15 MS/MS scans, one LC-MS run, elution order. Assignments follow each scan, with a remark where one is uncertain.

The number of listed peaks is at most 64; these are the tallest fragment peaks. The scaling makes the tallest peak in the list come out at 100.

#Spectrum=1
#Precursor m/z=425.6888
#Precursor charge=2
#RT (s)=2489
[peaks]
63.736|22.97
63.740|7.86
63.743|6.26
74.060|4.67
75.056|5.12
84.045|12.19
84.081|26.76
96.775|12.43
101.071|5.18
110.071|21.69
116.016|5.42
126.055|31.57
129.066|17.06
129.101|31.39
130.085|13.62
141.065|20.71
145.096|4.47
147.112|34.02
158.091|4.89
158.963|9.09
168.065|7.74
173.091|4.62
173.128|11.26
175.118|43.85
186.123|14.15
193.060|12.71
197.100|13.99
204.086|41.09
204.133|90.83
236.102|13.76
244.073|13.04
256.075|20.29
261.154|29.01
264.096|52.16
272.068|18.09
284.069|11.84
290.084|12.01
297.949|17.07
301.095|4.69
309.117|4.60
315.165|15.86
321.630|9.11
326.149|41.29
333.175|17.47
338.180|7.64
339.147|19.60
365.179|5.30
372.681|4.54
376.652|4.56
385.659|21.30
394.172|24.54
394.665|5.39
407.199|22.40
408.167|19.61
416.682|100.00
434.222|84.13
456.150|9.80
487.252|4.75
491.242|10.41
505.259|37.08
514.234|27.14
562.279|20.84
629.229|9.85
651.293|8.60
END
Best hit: [Carbamidomethyl]-QC[Carbamidomethyl]ATEGK - 65%
Fragment ions: 74.060 is immonium T; 84.045 is immonium E-18; 84.081 is immonium K-17; 101.071 is immonium Q; 129.101 is y1-18; 130.085 is y1-17; 147.112 is y1; 158.091 is a1; 186.123 is y2-18; 204.133 is y2; 315.165 is y3-18; 333.175 is y3; 416.682 is precursor-18^2; 434.222 is y4; 487.252 is y5-18; 505.259 is y5; 629.229 is b5-18

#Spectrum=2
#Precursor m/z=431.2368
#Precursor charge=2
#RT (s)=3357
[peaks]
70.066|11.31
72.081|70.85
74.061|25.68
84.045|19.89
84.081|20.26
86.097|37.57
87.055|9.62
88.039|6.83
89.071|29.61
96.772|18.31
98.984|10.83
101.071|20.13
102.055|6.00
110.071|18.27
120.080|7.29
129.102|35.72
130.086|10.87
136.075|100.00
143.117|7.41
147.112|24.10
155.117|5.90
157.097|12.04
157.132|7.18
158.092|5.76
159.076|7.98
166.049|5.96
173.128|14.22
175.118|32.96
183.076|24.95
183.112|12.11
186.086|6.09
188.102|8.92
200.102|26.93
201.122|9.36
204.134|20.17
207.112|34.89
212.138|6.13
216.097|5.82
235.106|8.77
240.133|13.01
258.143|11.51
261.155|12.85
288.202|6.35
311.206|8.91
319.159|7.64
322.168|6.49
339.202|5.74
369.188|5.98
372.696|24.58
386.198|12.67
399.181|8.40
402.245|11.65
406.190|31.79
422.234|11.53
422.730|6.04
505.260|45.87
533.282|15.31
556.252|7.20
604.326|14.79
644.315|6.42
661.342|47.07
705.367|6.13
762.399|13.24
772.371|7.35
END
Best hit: VGTVVSD[Carbamidomethyl]K - 75%
Fragment ions: 72.081 is immonium V; 74.061 is immonium T; 84.081 is immonium K-17; 129.102 is a2; 130.086 is y1-17; 147.112 is y1; 157.097 is b2; 240.133 is b3-18; 258.143 is b3; 319.159 is y2; 339.202 is b4-18; 372.696 is y7-18^2; 406.190 is y3; 422.234 is precursor-18^2; 505.260 is y4; 604.326 is y5; 705.367 is y6; 762.399 is y7

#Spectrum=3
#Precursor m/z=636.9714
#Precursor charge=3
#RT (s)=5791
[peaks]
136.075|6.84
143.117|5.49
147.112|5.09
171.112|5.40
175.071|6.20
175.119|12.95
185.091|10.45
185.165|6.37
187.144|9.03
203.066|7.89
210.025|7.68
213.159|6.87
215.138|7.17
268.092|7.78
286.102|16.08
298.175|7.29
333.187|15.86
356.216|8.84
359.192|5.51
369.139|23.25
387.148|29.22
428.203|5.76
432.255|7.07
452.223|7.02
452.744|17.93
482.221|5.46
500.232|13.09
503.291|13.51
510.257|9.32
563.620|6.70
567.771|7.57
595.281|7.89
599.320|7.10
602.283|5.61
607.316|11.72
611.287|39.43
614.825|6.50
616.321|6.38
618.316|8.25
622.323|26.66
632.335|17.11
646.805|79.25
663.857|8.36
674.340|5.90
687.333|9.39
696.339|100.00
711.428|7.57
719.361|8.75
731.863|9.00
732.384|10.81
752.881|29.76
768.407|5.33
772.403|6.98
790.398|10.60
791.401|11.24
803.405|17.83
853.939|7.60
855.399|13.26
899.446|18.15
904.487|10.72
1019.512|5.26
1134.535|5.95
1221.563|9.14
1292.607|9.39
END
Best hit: DSTTIVASDDSK[Carbamidomethyl]EAVSAR - 75%
Fragment ions: 143.117 is int VA-28; 171.112 is int VA; 175.071 is a2; 175.119 is y1; 185.165 is int IV-28; 187.144 is int TI-28; 203.066 is b2; 213.159 is int IV; 215.138 is int TI; 286.102 is b3-18; 333.187 is y3; 387.148 is b4-18; 432.255 is y4; 452.744 is y8^2; 500.232 is b5-18; 503.291 is y5; 510.257 is y9^2; 567.771 is y10^2; 602.283 is y11-18^2; 611.287 is y11^2; 632.335 is y6; 646.805 is y12^2; 687.333 is y13-18^2; 696.339 is y13^2; 752.881 is y14^2; 803.405 is y15^2; 904.487 is y8; 1019.512 is y9; 1134.535 is y10; 1221.563 is y11; 1292.607 is y12

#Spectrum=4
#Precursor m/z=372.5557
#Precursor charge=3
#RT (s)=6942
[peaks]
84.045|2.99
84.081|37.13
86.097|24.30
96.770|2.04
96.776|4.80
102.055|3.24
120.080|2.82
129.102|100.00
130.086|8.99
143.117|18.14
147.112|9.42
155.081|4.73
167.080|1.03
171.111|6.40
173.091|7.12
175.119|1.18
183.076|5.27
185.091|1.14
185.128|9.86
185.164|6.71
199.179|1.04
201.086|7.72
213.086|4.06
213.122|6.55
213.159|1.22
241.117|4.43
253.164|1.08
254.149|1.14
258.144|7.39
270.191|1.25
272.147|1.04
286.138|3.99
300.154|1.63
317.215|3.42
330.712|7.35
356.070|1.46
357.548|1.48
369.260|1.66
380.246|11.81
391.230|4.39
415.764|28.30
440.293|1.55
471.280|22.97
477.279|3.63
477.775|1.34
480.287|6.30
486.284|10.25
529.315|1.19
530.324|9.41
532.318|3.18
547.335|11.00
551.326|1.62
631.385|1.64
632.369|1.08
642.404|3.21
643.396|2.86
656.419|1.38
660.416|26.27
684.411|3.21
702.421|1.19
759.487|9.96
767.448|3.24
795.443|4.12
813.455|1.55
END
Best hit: [Carbamidomethyl]-VEAVIRPFK - 45%; or [Carbamidomethyl]-VEAIVRPFK - 30%
The order of two neighbouring residues is in doubt.
Fragment ions for the first candidate: 84.045 is immonium E-18; 84.081 is immonium K-17; 86.097 is immonium L/I; 102.055 is immonium E; 120.080 is immonium F; 129.102 is a1; 130.086 is y1-17; 143.117 is int AV-28; 147.112 is y1; 171.111 is int AV; 173.091 is int EA-28; 183.076 is int EA-18; 185.164 is int VI-28; 201.086 is int EA; 213.159 is int VI; 258.144 is a2; 270.191 is int IR; 286.138 is b2; 300.154 is int EAV; 330.712 is y5^2; 369.260 is int VIR; 380.246 is y6^2; 391.230 is y3; 415.764 is y7^2; 440.293 is int AVIR; 471.280 is y8-18^2; 480.287 is y8^2; 547.335 is y4; 643.396 is y5-17; 660.416 is y5; 759.487 is y6

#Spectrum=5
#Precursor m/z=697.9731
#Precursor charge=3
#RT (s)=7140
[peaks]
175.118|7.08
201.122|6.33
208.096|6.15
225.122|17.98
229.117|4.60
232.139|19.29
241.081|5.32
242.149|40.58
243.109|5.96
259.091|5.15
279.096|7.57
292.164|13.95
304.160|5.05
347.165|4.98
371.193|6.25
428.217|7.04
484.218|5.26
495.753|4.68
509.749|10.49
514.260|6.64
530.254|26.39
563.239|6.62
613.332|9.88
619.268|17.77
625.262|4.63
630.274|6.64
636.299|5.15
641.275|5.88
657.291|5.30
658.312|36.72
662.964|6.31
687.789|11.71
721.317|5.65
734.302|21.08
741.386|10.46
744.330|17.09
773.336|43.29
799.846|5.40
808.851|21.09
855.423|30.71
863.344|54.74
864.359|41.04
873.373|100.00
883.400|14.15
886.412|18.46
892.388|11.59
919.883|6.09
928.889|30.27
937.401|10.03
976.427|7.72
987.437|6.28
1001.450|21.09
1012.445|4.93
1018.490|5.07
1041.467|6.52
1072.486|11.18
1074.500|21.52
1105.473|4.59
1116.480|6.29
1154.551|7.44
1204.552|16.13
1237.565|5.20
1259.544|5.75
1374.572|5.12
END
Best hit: LQEE[Carbamidomethyl]LDAMEIEGNSEDGR - 20%; or LQEELDAM[Carbamidomethyl]EIEGNSEDGR - 20%; or LQEELD[Carbamidomethyl]AMEIEGNSEDGR - 20%; or LQE[Carbamidomethyl]ELDAMEIEGNSEDGR - 15%
Localization is not certain.
Fragment ions for the first candidate: 175.118 is y1; 225.122 is b2-17; 232.139 is y2; 242.149 is b2; 347.165 is y3; 371.193 is b3; 563.239 is y5; 734.302 is y7; 863.344 is y8; 976.427 is y9; 987.437 is b8; 1105.473 is y10; 1116.480 is b9

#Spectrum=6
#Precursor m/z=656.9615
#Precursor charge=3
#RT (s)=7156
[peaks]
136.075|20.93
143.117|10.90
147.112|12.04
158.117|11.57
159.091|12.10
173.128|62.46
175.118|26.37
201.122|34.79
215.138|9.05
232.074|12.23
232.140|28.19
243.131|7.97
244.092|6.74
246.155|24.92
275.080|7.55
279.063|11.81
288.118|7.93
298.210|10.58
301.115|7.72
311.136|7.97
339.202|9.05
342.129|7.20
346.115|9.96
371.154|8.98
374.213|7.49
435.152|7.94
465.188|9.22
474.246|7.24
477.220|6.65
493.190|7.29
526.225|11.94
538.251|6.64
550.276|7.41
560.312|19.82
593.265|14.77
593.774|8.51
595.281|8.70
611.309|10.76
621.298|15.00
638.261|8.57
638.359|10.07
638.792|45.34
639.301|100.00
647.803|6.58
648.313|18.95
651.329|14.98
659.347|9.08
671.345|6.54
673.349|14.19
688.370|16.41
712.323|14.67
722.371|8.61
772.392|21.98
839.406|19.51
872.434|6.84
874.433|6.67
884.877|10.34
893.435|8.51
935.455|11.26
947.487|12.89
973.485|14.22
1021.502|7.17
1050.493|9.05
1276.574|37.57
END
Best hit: TVAC[Carbamidomethyl]NFPEDYPK[Carbamidomethyl]EDAR - 50%; or TVAC[Carbamidomethyl]NFPEDYPKE[Carbamidomethyl]DAR - 15%; or TVAC[Carbamidomethyl]NFPEDYPKED[Carbamidomethyl]AR - 10%
Localization is not certain.
Fragment ions for the first candidate: 136.075 is immonium Y; 173.128 is a2; 175.118 is y1; 201.122 is b2; 246.155 is y2; 342.129 is int PED; 346.115 is int AC[Carbamidomethyl]N; 638.792 is y10^2; 712.323 is y11^2; 772.392 is y6; 884.877 is y14^2; 935.455 is y7; 1276.574 is y10

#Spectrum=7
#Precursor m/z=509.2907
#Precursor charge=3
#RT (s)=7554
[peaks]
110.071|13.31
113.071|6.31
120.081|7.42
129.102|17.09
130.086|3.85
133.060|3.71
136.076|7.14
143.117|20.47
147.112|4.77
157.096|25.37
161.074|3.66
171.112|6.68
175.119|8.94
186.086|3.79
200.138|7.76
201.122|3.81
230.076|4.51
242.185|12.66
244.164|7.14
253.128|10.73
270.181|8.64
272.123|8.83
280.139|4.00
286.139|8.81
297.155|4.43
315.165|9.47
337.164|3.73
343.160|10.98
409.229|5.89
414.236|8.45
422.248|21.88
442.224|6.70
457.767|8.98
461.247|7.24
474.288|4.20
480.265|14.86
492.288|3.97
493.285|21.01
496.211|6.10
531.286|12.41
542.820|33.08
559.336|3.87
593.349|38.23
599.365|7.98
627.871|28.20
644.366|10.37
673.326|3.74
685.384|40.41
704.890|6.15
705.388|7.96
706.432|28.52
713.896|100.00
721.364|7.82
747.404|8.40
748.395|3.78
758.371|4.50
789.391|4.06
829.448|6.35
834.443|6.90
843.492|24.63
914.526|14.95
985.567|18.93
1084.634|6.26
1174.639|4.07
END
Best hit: VGDGLVAAHIIARPH - 99%
PTMs: none | Peptide ends: one end was not made by the enzyme
Fragment ions: 110.071 is immonium H; 129.102 is a2; 143.117 is int GL-28; 157.096 is b2; 171.112 is int GL; 230.076 is int GDG; 253.128 is y2; 270.181 is int GLV; 272.123 is b3; 280.139 is int AAH; 286.139 is int DGL; 343.160 is int GDGL; 409.229 is y3; 414.236 is a5; 422.248 is y7^2; 442.224 is b5; 457.767 is y8^2; 480.265 is y4; 493.285 is y9^2; 542.820 is y10^2; 593.349 is y5; 599.365 is y11^2; 627.871 is y12^2; 685.384 is y13^2; 704.890 is y14-18^2; 705.388 is y14-17^2; 706.432 is y6; 713.896 is y14^2; 843.492 is y7; 914.526 is y8; 985.567 is y9; 1084.634 is y10

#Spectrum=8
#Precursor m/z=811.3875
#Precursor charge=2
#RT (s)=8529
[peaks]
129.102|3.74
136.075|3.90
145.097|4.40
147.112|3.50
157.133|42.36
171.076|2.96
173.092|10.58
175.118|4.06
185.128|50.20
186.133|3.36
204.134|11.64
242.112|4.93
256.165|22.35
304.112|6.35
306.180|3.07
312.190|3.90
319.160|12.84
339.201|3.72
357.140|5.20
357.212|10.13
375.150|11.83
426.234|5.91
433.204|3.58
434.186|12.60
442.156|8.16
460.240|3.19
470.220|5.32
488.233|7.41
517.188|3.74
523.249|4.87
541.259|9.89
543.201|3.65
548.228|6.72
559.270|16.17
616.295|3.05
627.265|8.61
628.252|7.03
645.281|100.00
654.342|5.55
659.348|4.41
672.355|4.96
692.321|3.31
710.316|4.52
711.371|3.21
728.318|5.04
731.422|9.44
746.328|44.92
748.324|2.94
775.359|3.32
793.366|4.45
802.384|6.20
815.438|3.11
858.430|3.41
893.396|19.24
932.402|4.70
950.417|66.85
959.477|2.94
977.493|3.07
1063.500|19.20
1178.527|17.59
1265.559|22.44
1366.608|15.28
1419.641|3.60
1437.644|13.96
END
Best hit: AIATSDLGFTPNN[Deamidated]DGK - 85%; or AIATSDLGFTPN[Deamidated]NDGK - 10%
Localization is not certain.
PTMs: deamidation on N13
Fragment ions for the first candidate: 129.102 is y1-18; 145.097 is int AT-28; 147.112 is y1; 157.133 is a2; 173.092 is int AT; 185.128 is b2; 186.133 is b2+i; 204.134 is y2; 256.165 is b3; 304.112 is int TSD; 319.160 is y3; 339.201 is b4-18; 357.212 is b4; 375.150 is int ATSD; 426.234 is b5-18; 433.204 is int DLGF; 434.186 is y4; 442.156 is int PNN[Deamidated]D; 523.249 is y10-18^2; 541.259 is b6-18; 548.228 is y5; 559.270 is b6; 627.265 is y6-18; 628.252 is y6-17; 645.281 is y6; 654.342 is b7-18; 672.355 is b7; 710.316 is y14-18^2; 711.371 is b8-18; 728.318 is y7-18; 746.328 is y7; 802.384 is precursor-18^2; 858.430 is b9-18; 893.396 is y8; 932.402 is y9-18; 950.417 is y9; 959.477 is b10-18; 977.493 is b10; 1063.500 is y10; 1178.527 is y11; 1265.559 is y12; 1366.608 is y13; 1419.641 is y14-18; 1437.644 is y14

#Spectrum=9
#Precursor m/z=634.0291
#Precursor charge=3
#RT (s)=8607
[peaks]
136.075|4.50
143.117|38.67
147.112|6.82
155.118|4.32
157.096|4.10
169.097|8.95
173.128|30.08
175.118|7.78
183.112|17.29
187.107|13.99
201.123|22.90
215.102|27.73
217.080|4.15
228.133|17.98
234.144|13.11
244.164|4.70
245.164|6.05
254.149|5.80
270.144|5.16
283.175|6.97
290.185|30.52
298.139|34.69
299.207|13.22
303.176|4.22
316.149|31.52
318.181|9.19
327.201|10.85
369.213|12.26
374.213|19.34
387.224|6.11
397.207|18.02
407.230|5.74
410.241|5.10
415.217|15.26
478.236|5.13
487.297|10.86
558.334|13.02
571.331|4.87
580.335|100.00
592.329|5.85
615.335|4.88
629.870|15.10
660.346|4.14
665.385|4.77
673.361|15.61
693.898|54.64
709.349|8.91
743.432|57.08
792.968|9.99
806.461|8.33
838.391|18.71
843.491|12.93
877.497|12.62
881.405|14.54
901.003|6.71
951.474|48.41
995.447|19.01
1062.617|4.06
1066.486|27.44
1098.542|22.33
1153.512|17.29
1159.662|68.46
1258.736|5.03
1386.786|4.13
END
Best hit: VDTVVGAVPK[Carbamidomethyl]ATLSGTISK - 75%
Fragment ions: 147.112 is y1; 157.096 is int VG; 173.128 is int TV-28; 183.112 is int TV-18; 187.107 is a2; 201.123 is int TV; 215.102 is b2; 217.080 is int DT; 228.133 is int VGA; 234.144 is y2; 283.175 is int PK[Carbamidomethyl]; 298.139 is b3-18; 316.149 is b3; 327.201 is int VVGA; 387.224 is a4; 397.207 is b4-18; 415.217 is b4; 571.331 is y11-18^2; 580.335 is y11^2; 592.329 is y6; 629.870 is y12^2; 665.385 is y13^2; 693.898 is y14^2; 743.432 is y15^2; 792.968 is y16^2; 806.461 is y8; 843.491 is y17^2; 877.497 is y9; 901.003 is y18^2; 1062.617 is y10; 1159.662 is y11; 1258.736 is y12; 1386.786 is y14

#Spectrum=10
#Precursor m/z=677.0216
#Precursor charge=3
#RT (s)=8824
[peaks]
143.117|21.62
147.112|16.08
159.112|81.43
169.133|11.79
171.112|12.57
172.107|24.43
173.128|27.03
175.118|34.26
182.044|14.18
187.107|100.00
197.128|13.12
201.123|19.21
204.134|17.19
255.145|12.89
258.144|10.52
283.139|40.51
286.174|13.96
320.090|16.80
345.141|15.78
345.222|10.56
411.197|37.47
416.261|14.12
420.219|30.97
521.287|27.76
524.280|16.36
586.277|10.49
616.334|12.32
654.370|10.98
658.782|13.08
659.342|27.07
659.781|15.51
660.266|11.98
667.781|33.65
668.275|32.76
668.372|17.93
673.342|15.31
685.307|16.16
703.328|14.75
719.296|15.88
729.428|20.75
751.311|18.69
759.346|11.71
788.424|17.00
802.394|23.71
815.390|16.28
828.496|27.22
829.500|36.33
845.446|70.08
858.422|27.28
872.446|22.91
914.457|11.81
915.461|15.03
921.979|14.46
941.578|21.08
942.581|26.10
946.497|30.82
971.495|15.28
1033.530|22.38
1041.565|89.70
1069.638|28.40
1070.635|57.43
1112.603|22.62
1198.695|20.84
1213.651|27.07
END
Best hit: SVVSADAK[Carboxymethyl]TAPVGGSDLAGLR - 70%
Fragment ions: 159.112 is a2; 175.118 is y1; 187.107 is b2; 258.144 is int VSA; 286.174 is b3; 345.141 is int SADA; 345.222 is y3; 416.261 is y4; 521.287 is y11^2; 788.424 is y8; 845.446 is y9; 872.446 is y18^2; 921.979 is y19^2; 1041.565 is y11; 1112.603 is y12; 1213.651 is y13

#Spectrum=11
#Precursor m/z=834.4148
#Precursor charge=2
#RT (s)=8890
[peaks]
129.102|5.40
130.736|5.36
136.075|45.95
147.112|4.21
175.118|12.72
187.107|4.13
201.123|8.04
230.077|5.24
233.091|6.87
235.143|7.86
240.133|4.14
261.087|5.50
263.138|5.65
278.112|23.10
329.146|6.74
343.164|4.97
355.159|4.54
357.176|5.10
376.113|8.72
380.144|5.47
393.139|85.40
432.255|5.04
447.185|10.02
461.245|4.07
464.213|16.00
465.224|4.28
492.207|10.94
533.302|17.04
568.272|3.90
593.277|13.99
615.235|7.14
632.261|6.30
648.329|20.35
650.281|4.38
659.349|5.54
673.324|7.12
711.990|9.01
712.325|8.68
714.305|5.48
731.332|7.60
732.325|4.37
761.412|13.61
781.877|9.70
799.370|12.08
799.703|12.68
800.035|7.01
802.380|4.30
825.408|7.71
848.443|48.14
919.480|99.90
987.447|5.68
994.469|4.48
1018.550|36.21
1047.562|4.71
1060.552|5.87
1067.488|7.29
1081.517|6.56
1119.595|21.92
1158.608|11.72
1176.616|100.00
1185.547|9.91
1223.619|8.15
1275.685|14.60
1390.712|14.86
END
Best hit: YNDVGTVASIDTSGIR - 99%
PTMs: none | Peptide ends: one end was not made by the enzyme
Fragment ions: 136.075 is immonium Y; 175.118 is y1; 201.123 is int TV; 230.077 is int ND; 261.087 is b2-17; 278.112 is b2; 329.146 is int NDV; 376.113 is b3-17; 393.139 is b3; 432.255 is y4; 464.213 is a4; 492.207 is b4; 533.302 is y5; 632.261 is b6-18; 648.329 is y6; 650.281 is b6; 731.332 is b7-18; 761.412 is y7; 825.408 is precursor-18^2; 848.443 is y8; 919.480 is y9; 1018.550 is y10; 1119.595 is y11; 1158.608 is y12-18; 1176.616 is y12; 1275.685 is y13; 1390.712 is y14

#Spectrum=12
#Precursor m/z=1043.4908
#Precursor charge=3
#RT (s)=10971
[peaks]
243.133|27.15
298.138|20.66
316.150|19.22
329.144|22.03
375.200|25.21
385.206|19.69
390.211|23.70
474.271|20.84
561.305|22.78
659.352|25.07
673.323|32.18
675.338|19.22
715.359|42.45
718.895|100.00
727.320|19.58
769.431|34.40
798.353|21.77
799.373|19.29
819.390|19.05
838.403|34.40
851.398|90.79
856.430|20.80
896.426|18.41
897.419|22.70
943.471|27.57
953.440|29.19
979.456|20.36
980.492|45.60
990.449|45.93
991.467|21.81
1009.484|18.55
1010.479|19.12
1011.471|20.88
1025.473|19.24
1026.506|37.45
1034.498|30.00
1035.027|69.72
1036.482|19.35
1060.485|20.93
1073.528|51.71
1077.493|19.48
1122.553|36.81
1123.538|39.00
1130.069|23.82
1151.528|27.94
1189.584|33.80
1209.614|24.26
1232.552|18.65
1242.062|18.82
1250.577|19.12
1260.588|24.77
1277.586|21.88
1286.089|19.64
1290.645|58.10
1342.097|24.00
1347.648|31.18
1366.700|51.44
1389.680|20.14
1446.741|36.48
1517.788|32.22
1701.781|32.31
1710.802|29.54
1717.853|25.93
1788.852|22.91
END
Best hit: FEK[Carboxymethyl]VNYNGISGSEGGINTNNFAQAELEPA - 35%
Fragment ions: 298.138 is y3-18; 316.150 is y3; 799.373 is b15^2; 953.440 is b7; 1011.471 is b19-18^2; 1077.493 is b20^2; 1123.538 is b9; 1242.062 is b23-17^2; 1250.577 is b23^2; 1277.586 is b24-17^2; 1286.089 is b24^2; 1342.097 is b25-17^2; 1710.802 is b16

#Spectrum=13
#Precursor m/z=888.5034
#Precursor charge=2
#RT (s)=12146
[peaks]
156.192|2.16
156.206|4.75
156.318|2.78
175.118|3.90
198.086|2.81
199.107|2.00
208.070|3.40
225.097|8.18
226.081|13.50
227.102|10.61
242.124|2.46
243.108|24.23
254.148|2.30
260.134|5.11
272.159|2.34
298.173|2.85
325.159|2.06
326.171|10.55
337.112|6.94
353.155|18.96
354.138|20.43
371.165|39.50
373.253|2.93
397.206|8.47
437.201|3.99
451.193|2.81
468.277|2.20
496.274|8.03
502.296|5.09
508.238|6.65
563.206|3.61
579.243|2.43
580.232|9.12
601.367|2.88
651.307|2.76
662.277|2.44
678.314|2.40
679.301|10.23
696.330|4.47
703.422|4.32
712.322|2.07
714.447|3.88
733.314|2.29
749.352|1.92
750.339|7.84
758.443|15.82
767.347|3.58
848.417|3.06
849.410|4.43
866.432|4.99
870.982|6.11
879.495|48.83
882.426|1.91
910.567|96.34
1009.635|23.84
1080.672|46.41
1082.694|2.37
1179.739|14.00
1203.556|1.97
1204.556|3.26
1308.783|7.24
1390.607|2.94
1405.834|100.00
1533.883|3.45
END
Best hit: QNQPEVAVPVLVEVVR - 99%
PTMs: none | Peptide ends: one end was not made by the enzyme
Fragment ions: 175.118 is y1; 199.107 is int PE-28; 225.097 is b2-18; 226.081 is b2-17; 227.102 is int PE; 243.108 is b2; 326.171 is int PEV; 353.155 is b3-18; 354.138 is b3-17; 371.165 is b3; 373.253 is y3; 397.206 is int PEVA; 451.193 is b4-17; 496.274 is int PEVAV; 502.296 is y4; 579.243 is b5-18; 580.232 is b5-17; 601.367 is y5; 678.314 is b6-18; 679.301 is b6-17; 696.330 is b6; 703.422 is y13^2; 714.447 is y6; 749.352 is b7-18; 750.339 is b7-17; 758.443 is y14-18^2; 848.417 is b8-18; 849.410 is b8-17; 866.432 is b8; 879.495 is precursor-18^2; 910.567 is y8; 1009.635 is y9; 1080.672 is y10; 1179.739 is y11; 1308.783 is y12; 1405.834 is y13; 1533.883 is y14

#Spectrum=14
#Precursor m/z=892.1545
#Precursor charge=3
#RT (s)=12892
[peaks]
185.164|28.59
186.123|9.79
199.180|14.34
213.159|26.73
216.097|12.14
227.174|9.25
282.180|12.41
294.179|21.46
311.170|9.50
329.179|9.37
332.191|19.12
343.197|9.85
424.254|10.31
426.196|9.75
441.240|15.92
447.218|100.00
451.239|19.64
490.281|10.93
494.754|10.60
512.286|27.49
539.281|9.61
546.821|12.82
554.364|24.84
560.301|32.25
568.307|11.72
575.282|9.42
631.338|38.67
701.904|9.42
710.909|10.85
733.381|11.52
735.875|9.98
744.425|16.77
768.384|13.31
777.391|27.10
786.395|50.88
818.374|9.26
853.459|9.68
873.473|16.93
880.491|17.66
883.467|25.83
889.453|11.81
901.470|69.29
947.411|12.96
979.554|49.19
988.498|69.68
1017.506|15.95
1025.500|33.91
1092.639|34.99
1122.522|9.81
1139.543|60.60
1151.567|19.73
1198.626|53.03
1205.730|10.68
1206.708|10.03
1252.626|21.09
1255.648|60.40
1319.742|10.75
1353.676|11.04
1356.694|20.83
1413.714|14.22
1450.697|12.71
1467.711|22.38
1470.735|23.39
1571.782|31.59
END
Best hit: IKKALPDGGVIINTLNGDQNVAFFK with an M+2 precursor - 50%; or IKKALPDGGVIIN[Deamidated]TLNGDQNVAFFK with an M+1 precursor - 35%
Deamidation and a 13C precursor both add about 1 Da.
Fragment ions for the first candidate: 294.179 is y2; 512.286 is y4; 853.459 is y7; 1025.500 is y9; 1122.522 is y10-17; 1139.543 is y10; 1252.626 is y11; 1353.676 is y12; 1450.697 is y13-17; 1467.711 is y13

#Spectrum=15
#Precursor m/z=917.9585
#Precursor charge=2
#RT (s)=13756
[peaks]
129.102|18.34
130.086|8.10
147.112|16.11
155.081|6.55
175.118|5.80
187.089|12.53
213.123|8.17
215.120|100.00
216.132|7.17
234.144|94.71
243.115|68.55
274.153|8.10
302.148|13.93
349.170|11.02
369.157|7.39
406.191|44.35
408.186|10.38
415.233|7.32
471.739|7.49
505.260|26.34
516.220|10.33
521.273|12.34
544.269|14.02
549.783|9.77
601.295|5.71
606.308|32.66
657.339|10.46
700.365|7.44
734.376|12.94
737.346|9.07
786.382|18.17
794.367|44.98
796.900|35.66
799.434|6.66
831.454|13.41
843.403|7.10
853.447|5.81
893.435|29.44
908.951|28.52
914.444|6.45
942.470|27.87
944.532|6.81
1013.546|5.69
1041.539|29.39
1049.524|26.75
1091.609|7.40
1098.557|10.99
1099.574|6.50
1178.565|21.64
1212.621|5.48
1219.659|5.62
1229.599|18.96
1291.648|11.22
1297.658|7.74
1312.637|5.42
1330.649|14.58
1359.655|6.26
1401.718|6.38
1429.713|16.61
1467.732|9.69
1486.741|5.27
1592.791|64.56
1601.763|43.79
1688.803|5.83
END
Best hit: not identified

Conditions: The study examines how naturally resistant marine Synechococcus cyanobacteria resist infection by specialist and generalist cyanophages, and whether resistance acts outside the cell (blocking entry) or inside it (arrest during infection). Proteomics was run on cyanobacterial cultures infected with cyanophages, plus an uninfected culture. Cleavage enzyme: trypsin. MS/MS on Q Exactive, fragmentation by HCD.